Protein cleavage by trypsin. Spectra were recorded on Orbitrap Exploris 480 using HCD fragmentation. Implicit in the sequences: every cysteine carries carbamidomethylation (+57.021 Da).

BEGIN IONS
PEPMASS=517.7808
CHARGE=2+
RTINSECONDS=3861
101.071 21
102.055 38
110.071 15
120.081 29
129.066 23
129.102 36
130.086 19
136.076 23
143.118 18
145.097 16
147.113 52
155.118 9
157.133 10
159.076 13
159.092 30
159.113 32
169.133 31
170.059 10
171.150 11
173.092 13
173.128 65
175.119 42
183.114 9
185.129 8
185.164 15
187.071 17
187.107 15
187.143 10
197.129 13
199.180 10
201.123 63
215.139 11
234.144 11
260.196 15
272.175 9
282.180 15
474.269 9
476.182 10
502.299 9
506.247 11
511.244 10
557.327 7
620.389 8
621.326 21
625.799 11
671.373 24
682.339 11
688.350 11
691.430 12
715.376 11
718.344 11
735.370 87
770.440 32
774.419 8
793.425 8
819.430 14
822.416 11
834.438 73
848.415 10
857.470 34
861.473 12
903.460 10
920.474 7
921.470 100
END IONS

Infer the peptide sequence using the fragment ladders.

The uncharged mass of the precursor at m/z 517.7808 (2+) is 1033.547 Da.

y ions: C-terminus first, starting mass water plus a proton (19.018):
y1 147.113: +128.095 = K
y2 260.196: +113.083 = L/I
y? 621.326: +361.130 = an unresolved gap
y? 735.370: +114.044 = N
y? 834.438: +99.068 = V
y? 921.470: +87.032 = S
What is left from the last y ion to MH+: 113.08 = L/I

Result: LSVN(361.130 Da)LK, incomplete where a mass is shown. L is written for L/I.

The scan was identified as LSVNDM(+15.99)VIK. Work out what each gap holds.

DM(+15.99)V accounts for the 361.130 gap (calc. 361.131).
Whole peptide: calculated 1033.548 Da, measured 1033.547.

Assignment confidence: 0.99
Peak assignments:
| m/z | ion |
|---|---|
| 147.113 | y1 |
| 260.196 | y2 |
| 621.326 | y5 |
| 735.370 | y6 |
| 834.438 | y7 |
| 921.470 | y8 |
| 201.123 | b2 |
| 129.102 | y1-H2O |
| 130.086 | y1-NH3 |
| 557.327 | y5-CH4SO |
| 671.373 | y6-CH4SO |
| 718.344 | y6-NH3 |
| 770.440 | y7-CH4SO |
| 857.470 | y8-CH4SO |
| 903.460 | y8-H2O |
| 183.114 | b2-H2O |
| 282.180 | b3-H2O |
| 173.128 | a2 |
| 159.113 | int(SV-CO) |
| 187.107 | int(SV) |
| 476.182 | int(VNDM(+15.99)) |